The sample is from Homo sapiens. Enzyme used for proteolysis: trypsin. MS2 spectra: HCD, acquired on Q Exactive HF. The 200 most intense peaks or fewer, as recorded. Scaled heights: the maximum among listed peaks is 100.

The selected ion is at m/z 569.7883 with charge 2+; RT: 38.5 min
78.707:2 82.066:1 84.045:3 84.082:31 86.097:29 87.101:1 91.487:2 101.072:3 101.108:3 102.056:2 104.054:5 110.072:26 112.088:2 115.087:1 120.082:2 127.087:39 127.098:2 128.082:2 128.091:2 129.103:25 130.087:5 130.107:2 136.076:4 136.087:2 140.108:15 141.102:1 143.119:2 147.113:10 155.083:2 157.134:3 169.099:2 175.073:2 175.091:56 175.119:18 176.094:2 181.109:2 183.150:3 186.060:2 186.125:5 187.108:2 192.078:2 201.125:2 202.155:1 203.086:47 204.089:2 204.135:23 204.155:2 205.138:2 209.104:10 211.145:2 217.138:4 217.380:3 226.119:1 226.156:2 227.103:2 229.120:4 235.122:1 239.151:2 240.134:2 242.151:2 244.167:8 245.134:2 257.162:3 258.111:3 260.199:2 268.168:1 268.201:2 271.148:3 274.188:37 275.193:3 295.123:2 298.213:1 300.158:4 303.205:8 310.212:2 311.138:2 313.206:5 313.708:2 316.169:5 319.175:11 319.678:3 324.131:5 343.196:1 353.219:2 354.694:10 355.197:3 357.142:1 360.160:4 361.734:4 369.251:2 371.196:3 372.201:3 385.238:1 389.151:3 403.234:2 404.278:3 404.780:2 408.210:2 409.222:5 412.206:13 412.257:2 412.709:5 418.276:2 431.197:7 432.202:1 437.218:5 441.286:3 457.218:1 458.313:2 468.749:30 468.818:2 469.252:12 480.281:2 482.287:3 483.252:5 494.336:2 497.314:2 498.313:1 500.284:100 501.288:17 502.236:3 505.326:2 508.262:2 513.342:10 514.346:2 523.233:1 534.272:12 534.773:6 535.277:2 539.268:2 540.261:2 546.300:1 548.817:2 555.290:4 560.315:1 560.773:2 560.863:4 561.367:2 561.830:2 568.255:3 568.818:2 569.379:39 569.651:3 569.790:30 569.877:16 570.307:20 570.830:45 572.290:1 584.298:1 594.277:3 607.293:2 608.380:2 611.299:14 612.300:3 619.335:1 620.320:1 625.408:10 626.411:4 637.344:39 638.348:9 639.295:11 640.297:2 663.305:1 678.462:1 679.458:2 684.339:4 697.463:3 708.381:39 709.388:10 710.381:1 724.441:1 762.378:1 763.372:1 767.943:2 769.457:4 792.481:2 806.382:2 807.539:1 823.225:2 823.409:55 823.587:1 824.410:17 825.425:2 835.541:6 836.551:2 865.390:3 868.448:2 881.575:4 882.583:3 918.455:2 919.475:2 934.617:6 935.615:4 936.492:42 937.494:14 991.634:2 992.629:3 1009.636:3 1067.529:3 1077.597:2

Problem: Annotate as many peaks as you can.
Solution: 175.12 y1, 274.19 y2, 403.23 y3, 500.28 y4, 637.34 y5, 319.18 y5 2+, 708.38 y6, 354.69 y6 2+, 823.41 y7, 412.21 y7 2+, 936.49 y8, 468.75 y8 2+, 1067.53 y9, 534.27 y9 2+, 203.09 b2, 316.17 b3, 431.20 b4, 502.24 b5, 639.30 b6, 865.39 b8, 257.16 y2-NH3, 619.34 y5-H2O, 620.32 y5-NH3, 806.38 y7-NH3, 175.09 a2, 611.30 a6, 569.79 p 2+, 181.11 internal AH-CO, 201.13 internal LD-CO, 209.10 internal AH, 217.14 internal ML-CO, 227.10 internal PE, 229.12 internal LD, 235.12 internal HP, 245.13 internal ML, 300.16 internal LDA, 324.13 internal DAH, 360.16 internal MLD, 437.22 internal LDAH, 84.05 imm E-H2O, 86.10 imm L/I, 102.06 imm E, 104.05 imm M, 110.07 imm H, 112.09 imm R-NH3, 87.10 imm L/I isotope, 176.09 a2 isotope, 204.09 b2 isotope, 275.19 y2 isotope, 319.68 y5 2+ isotope, 355.20 y6 2+ isotope, 412.71 y7 2+ isotope, 432.20 b4 isotope, 469.25 y8 2+ isotope, 501.29 y4 isotope, 534.77 y9 2+ isotope, 535.28 y9 2+ 2nd isotope, 612.30 a6 isotope, 638.35 y5 isotope, 640.30 b6 isotope, 709.39 y6 isotope, 824.41 y7 isotope, 937.49 y8 isotope

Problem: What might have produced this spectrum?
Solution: AMLDAHPEVR, near certain

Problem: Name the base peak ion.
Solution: Ion y4 is the peak at m/z 500.284: the last 4 residues (PEVR), charge 1+.

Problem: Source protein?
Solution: Protein-tyrosine sulfotransferase 2 (TPST2, O60704), residues 86 to 95.